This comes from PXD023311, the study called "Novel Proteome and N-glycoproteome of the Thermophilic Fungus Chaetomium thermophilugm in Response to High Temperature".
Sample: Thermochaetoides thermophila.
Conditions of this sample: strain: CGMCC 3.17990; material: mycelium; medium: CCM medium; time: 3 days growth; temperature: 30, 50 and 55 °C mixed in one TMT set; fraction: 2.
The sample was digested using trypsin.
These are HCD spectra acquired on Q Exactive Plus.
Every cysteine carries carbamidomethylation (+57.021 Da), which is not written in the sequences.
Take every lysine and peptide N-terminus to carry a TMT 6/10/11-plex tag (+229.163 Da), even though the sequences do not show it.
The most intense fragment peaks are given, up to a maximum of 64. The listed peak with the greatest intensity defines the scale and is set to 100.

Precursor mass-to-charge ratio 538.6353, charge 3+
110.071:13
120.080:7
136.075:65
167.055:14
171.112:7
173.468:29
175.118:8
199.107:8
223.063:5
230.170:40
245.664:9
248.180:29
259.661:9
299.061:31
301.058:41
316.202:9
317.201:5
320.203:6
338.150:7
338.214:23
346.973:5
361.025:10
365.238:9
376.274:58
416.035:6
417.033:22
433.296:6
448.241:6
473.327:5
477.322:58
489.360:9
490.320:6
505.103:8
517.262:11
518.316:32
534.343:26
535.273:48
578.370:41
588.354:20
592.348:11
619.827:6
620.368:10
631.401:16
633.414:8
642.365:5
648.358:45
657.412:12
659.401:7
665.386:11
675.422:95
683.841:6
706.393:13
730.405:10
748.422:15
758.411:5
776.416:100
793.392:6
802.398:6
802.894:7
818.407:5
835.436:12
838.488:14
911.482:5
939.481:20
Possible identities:
* SMSLQYPTTK (99%)
Mods: only the fixed ones; Formula: C66[13C]8H122N14[15N]2O21S; Calculated mass: 1612.8900 Da; From protein: Zinc finger domain-containing protein (CTHT_0030290, G0S3Q9); Protein positions: 198-207; Protein's organism: Chaetomium thermophilum; Measured neutral mass: 1612.884 Da
Ions assigned: 376.274 (y1) | 477.322 (y2) | 578.370 (y3) | 675.422 (y4) | 338.214 (y4^2) | 838.488 (y5) | 317.201 (b1) | 448.241 (b2) | 535.273 (b3) | 648.358 (b4) | 776.416 (b5) | 939.481 (b6) | 657.412 (y4-18) | 517.262 (b3-18) | 758.411 (b5-18) | 748.422 (a5) | 911.482 (a6) | 171.112 (internal PT-28) | 199.107 (internal PT) | 136.075 (imm. Y) | 230.170 (whole tag)